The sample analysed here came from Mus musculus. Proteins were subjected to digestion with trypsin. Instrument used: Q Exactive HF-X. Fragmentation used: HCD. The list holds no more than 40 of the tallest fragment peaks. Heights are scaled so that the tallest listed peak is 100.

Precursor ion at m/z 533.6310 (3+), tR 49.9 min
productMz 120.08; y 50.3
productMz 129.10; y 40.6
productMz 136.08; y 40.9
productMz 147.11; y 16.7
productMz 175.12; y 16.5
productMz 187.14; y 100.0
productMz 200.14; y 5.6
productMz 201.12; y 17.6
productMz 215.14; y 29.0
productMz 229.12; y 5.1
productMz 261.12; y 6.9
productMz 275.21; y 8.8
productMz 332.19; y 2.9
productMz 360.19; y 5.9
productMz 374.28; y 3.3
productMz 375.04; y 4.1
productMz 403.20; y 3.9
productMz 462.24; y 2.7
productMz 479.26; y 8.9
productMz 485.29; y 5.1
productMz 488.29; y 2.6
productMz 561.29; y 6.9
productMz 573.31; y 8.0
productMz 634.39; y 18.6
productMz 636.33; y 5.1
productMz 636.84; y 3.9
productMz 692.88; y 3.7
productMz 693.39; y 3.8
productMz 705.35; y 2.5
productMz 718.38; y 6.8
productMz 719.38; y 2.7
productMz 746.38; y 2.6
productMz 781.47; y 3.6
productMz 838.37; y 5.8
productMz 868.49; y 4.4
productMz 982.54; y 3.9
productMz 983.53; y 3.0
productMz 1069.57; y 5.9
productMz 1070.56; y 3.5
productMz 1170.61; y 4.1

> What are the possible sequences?
TILTTSNSFPYVKK (secure, 99%)

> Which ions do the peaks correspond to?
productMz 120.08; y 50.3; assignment Imm-F
productMz 129.10; y 40.6; assignment y1-18
productMz 136.08; y 40.9; assignment Imm-Y
productMz 147.11; y 16.7; assignment y1
productMz 175.12; y 16.5; assignment ?
productMz 187.14; y 100.0; assignment a2
productMz 200.14; y 5.6; assignment ?
productMz 201.12; y 17.6; assignment ?
productMz 215.14; y 29.0; assignment b2
productMz 229.12; y 5.1; assignment ?
productMz 261.12; y 6.9; assignment internal-PY
productMz 275.21; y 8.8; assignment y2
productMz 332.19; y 2.9; assignment ?
productMz 360.19; y 5.9; assignment internal-PYV
productMz 374.28; y 3.3; assignment y3
productMz 375.04; y 4.1; assignment ?
productMz 403.20; y 3.9; assignment ?
productMz 462.24; y 2.7; assignment ?
productMz 479.26; y 8.9; assignment ?
productMz 485.29; y 5.1; assignment ?
productMz 488.29; y 2.6; assignment internal-PYVK
productMz 561.29; y 6.9; assignment ?
productMz 573.31; y 8.0; assignment ?
productMz 634.39; y 18.6; assignment y5
productMz 636.33; y 5.1; assignment ?
productMz 636.84; y 3.9; assignment ?
productMz 692.88; y 3.7; assignment y12^2
productMz 693.39; y 3.8; assignment ?
productMz 705.35; y 2.5; assignment ?
productMz 718.38; y 6.8; assignment b13-17^2
productMz 719.38; y 2.7; assignment ?
productMz 746.38; y 2.6; assignment ?
productMz 781.47; y 3.6; assignment y6
productMz 838.37; y 5.8; assignment ?
productMz 868.49; y 4.4; assignment y7
productMz 982.54; y 3.9; assignment y8
productMz 983.53; y 3.0; assignment ?
productMz 1069.57; y 5.9; assignment y9
productMz 1070.56; y 3.5; assignment ?
productMz 1170.61; y 4.1; assignment y10

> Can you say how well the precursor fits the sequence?
Since the calculated m/z is 533.6311, the error works out to -0.2 ppm.

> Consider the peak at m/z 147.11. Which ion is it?
The ion y1 accounts for m/z 147.11: the last residue (K), charge 1+.

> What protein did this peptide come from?
Dedicator of cytokinesis protein 11 (Dock11, A2AF47), residues 1887 to 1900.

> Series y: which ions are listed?
y1, y2, y3, y5, y6, y7, y8, y9, y10 and y12.